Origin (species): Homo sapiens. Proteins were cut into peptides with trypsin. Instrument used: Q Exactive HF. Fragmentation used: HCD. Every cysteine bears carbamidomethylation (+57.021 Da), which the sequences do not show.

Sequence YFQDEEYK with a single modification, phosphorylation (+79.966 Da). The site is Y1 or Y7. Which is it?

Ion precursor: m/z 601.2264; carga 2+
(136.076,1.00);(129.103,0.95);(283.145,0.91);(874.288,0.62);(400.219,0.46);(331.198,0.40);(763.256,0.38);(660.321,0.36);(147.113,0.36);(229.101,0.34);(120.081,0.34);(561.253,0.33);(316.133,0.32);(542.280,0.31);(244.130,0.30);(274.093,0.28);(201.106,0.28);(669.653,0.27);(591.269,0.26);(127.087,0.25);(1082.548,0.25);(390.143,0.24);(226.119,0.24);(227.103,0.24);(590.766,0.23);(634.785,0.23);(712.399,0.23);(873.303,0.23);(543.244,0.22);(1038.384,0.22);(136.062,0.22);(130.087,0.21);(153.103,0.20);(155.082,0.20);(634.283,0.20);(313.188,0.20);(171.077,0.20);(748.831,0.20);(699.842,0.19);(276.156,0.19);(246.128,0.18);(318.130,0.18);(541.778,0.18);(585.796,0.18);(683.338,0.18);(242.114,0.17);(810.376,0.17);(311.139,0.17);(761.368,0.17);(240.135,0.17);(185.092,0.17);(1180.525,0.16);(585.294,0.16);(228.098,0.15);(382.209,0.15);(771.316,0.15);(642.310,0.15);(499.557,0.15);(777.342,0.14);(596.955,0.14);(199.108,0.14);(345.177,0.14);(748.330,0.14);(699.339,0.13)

The modification is assigned to Y7: YFQDEEY(ph)K. Judged by y2 at 390.143, y5 at 763.256 and y7 at 1038.384, the fit is to Y7 and not to Y1.

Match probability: 0.99
Peak assignments: y1 147.113; y2 390.143; y5 763.256; y7 1038.384; b2 311.139; y1-H2O 129.103; y1-NH3 130.087; y6-H2O 873.303; y6-NH3 874.288; a2 283.145; imm(F) 120.081; imm(Y) 136.076